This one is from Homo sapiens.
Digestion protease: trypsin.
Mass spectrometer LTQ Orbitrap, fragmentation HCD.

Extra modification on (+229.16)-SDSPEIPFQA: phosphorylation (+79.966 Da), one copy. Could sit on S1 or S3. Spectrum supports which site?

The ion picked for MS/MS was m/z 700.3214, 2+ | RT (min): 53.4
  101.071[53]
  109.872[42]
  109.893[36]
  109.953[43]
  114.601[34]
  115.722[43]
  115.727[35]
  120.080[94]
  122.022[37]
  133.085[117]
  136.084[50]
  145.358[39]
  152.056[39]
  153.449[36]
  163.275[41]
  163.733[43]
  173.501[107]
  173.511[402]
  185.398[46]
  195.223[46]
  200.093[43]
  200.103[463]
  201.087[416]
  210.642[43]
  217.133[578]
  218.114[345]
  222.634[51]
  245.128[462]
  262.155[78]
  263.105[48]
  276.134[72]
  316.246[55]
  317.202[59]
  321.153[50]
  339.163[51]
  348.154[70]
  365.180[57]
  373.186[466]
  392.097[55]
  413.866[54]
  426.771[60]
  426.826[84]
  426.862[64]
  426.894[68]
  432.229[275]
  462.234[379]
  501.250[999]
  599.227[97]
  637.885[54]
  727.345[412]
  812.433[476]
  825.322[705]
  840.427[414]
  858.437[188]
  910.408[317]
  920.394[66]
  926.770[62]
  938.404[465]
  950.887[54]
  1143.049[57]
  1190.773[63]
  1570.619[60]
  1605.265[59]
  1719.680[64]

It is S3, and not S1, that fits b1 at 317.202 and b2 at 432.229. Modification site S3, peptide (+229.16)-SDS(+79.97)PEIPFQA.

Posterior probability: 0.99
Interpreted peaks: {"y2": 218.114, "y3": 365.180, "y4": 462.234, "b1": 317.202, "b2": 432.229, "b3": 599.227, "b5": 825.322, "b6": 938.404, "y2-H2O": 200.103, "y2-NH3": 201.087, "y3-NH3": 348.154, "b3-H3PO4": 501.250, "b5-H3PO4": 727.345, "b6-H3PO4": 840.427, "b6-H2O": 920.394, "a6": 910.408, "PF-CO internal": 217.133, "PF internal": 245.128, "FQ internal": 276.134, "PFQ internal": 373.186, "imm Q": 101.071, "imm F": 120.080}